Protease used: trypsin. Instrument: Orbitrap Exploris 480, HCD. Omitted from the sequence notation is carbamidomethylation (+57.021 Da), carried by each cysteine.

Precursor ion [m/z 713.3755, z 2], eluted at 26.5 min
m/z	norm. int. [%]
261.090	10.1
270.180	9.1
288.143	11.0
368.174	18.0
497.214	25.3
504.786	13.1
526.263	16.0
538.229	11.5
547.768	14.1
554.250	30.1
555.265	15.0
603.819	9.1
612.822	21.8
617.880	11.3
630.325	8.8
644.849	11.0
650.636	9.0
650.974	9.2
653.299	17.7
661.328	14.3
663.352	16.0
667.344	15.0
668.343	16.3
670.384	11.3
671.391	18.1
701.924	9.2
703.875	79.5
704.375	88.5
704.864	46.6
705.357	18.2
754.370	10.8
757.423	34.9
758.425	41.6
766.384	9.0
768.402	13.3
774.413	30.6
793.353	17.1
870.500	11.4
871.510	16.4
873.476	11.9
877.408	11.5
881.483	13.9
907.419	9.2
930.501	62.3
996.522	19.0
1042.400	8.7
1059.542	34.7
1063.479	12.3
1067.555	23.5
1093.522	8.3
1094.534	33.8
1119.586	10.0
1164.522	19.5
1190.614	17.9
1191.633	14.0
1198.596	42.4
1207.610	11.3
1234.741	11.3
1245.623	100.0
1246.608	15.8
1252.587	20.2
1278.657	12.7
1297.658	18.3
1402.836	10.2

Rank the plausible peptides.
KVMADLYSPFVR [highly likely, 90%]

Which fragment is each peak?
- y6, 768.402
- y7, 881.483
- y8, 996.522
- y9, 1067.555
- y10, 1198.596
- y11, 1297.658
- precursor-H2O^2, 704.375
- precursor-NH3^2, 704.864

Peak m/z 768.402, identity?
The ion at m/z 768.402 is y6, corresponding to the last 6 residues (YSPFVR), charge 1+.

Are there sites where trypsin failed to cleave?
The peptide has 1, after K1.

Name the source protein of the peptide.
UDP-glucose 6-dehydrogenase (MXAN_1048, Q1DDG4), residues 177 to 188.